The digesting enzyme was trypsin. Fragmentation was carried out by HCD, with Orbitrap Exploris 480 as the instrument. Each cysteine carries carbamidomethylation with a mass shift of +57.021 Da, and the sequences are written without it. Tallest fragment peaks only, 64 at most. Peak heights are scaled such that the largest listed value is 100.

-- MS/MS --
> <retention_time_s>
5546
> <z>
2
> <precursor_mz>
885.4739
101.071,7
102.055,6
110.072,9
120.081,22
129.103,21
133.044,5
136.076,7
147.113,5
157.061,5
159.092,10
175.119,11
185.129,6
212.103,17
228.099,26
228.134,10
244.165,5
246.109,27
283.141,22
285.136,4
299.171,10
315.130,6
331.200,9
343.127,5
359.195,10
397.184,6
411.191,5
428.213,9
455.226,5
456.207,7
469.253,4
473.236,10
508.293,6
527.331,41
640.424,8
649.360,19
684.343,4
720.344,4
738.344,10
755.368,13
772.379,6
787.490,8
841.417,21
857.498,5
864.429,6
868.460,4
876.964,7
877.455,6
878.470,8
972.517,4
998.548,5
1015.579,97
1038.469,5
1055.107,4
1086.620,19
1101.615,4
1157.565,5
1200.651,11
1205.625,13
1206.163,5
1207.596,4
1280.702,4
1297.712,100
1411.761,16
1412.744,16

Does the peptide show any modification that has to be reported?
No.

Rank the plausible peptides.
SSALNPNAPMFIPAALR, probability 0.99

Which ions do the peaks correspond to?
immonium F = 120.081 | b2-18 = 157.061 | y1 = 175.119 | int AL = 185.129 | int NP = 212.103 | b3-18 = 228.099 | int LN = 228.134 | b3 = 246.109 | int PNA = 283.141 | int ALN = 299.171 | a4 = 331.200 | b4 = 359.195 | int NPNA = 397.184 | b5-18 = 455.226 | b5-17 = 456.207 | b5 = 473.236 | y9^2+ = 508.293 | y5 = 527.331 | y6 = 640.424 | y12^2+ = 649.360 | b7 = 684.343 | b8-17 = 738.344 | b8 = 755.368 | y7 = 787.490 | prec-17^2+ = 876.964 | y9-17 = 998.548 | y9 = 1015.579 | y10 = 1086.620 | y11 = 1200.651 | y12-17 = 1280.702 | y12 = 1297.712 | y13 = 1411.761

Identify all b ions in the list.
b3, b4, b5, b7 and b8.

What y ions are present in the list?
y1, y5, y6, y7, y9, y10, y11, y12 and y13.